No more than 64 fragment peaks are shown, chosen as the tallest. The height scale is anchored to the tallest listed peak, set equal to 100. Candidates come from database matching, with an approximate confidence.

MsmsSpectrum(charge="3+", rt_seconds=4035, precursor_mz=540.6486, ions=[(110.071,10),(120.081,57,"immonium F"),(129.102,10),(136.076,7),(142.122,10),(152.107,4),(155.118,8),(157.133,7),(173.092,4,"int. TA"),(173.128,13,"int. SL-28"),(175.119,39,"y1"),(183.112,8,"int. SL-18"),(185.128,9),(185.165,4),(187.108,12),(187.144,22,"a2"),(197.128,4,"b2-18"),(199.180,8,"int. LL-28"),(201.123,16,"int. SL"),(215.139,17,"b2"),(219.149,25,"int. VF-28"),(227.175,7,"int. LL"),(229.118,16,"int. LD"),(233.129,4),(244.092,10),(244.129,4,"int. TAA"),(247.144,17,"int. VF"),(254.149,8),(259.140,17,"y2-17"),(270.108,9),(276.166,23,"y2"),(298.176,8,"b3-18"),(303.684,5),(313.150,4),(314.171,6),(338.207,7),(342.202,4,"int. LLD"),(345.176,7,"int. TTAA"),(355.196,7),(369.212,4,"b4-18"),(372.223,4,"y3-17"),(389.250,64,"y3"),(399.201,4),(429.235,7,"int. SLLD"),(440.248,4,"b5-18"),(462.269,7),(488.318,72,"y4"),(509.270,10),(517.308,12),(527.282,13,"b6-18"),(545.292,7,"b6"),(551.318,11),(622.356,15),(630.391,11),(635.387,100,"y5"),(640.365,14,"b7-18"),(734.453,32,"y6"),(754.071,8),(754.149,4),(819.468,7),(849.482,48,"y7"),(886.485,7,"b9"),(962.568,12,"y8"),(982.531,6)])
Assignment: LTTAASLLDVFVLTR
Est. probability: 0.99
Elemental formula: C74H126N18O22
Theoretical neutral mass: 1618.9294 Da
Intensity explained: 75%
Source protein: SUN domain-containing protein 2 (SUN2, Q9UH99)
Residues: 191-205
Precursor neutral mass: 1618.924 Da
Stretches of unproven order: L1-T2, T3-S6

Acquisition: Monoclonal antibodies were used to immunoprecipitate their target proteins from cell culture extracts, maize or zebrafish tissue lysates. The specific bands, identified by comparison with a negative antibody control on SDS-PAGE and Western blot, were excised and analysed by LC-MS/MS to identify the antigen. Sample details: material: SDS-PAGE gel band of immunoprecipitate; treatment: immunoprecipitation with monoclonal antibody; extract: antibody pull-down, in-gel digest. Digestion protease: trypsin. Peptides were fragmented with HCD.